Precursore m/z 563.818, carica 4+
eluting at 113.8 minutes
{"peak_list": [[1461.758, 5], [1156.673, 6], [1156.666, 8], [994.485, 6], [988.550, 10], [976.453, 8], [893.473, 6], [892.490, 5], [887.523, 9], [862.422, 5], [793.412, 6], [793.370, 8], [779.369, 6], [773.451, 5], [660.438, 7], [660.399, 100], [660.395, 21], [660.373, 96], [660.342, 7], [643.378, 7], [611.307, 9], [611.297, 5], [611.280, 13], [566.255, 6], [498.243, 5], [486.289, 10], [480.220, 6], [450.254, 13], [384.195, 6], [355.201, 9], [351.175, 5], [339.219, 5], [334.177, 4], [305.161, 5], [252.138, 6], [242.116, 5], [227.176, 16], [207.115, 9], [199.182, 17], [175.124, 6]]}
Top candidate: LLSATPPSSQNPATNIPLQFR
Estimated confidence: probable
Mods: none
Theoretical neutral mass: 2251.1961 Da
Bonds covered: 9 of 20
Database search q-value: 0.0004
Annotated peaks: y1 = 175.12; a2 = 199.18; b2 = 227.18; y2-NH3 = 305.16; y3 = 450.25; b5 = 486.29; int. PPSSQN = 611.28; y5-NH3 = 643.38; y5 = 660.37; y6 = 773.45; y7 = 887.52; y8 = 988.55; y10 = 1156.67; b15-H2O = 1461.76

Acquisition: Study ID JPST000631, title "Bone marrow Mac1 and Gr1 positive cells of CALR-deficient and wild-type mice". The sample analysed here came from Mus musculus. The study examines how calreticulin (Calr) deficiency affects the proteome of Mac1- and Gr1-positive bone marrow cells. Hematopoietic-specific Calr knockout mice (Mx-cre;Calr f/-) were compared with control mice (Mx-cre;Calr+/+) using label-free 2DICAL proteomic analysis. Experimental condition: material: bone marrow Mac1+ Gr1+ cells; genotype: wild type (Mx-cre;Calr+/+). The proteins underwent trypsin digestion. Tandem mass spectra were obtained on TripleTOF 5600.